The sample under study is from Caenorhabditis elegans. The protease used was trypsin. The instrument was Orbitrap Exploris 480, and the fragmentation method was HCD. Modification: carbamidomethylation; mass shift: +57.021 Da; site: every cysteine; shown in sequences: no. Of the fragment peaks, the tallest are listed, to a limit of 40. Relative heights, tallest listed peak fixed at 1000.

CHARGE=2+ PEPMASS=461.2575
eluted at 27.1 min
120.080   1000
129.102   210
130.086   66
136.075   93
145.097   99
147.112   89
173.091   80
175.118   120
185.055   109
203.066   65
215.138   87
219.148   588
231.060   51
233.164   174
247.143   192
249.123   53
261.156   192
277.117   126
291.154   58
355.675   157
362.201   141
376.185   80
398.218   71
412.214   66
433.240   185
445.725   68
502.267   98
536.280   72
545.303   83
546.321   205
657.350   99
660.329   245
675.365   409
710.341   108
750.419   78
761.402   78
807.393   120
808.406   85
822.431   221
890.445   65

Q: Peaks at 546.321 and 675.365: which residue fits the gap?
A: Between the peaks lies a gap of 129.044, matching glutamate (E), for which the residue mass is 129.043.

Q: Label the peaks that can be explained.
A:
147.11 y1 +K
261.16 y2 +N
362.20 y3 +T
433.24 y4 +A
546.32 y5 +I
675.37 y6 +E
822.43 y7 +F
247.14 b2 +VF
376.19 b3 +E
129.10 y1-18
130.09 y1-17
657.35 y6-18
219.15 a2
145.10 internal AT-28
173.09 internal AT
249.12 internal FE-28
277.12 internal FE
120.08 immonium F

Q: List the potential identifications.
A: VFEIATNK
Confidence: very strong

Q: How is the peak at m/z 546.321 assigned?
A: Peak at m/z 546.321, assigned y5: the last 5 residues (IATNK), charge 1+.